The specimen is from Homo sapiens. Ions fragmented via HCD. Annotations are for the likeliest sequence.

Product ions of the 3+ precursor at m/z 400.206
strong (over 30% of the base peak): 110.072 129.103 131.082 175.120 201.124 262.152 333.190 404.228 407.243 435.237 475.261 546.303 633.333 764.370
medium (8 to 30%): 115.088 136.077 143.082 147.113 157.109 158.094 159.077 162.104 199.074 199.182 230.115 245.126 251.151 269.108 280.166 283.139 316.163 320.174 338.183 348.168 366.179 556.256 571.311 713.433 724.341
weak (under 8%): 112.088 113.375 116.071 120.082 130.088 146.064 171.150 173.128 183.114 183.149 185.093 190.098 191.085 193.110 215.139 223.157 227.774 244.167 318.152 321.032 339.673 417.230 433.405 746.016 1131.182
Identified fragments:
  110.072 imm H
  112.088 imm R-NH3
  115.088 int(AA-CO)
  131.082 int(SA-CO)
  143.082 int(AA)
  157.109 y(1)-H2O
  158.094 y(1)-NH3
  159.077 int(SA)
  173.128 int(SL-CO)
  175.120 y(1)
  183.114 int(SL-H2O)
  185.093 b(2)
  201.124 int(SL)
  223.157 int(LH-CO)
  230.115 int(SAA)
  245.126 y(2)-NH3
  251.151 int(LH)
  262.152 y(2)
  269.108 int(HM)
  280.166 b(3)-H2O
  316.163 y(3)-NH3
  318.152 b(6)-H2O^2
  320.174 int(SLH-H2O)
  333.190 y(3)
  338.183 int(SLH)
  404.228 y(4)
  407.243 a(4)
  417.230 b(4)-H2O
  435.237 b(4)
  475.261 y(5)
  546.303 y(6)
  633.333 y(7)
  724.341 b(7)
  764.370 y(8)
Assignment: PSLHMSAAAASR, 0.99
PTMs: none; Elemental formula: C49H83N17O16S; Cleavages seen: 9 of 11; Measured neutral mass: 1197.596 Da; Stretches of unproven order: P1-S2, L3-H4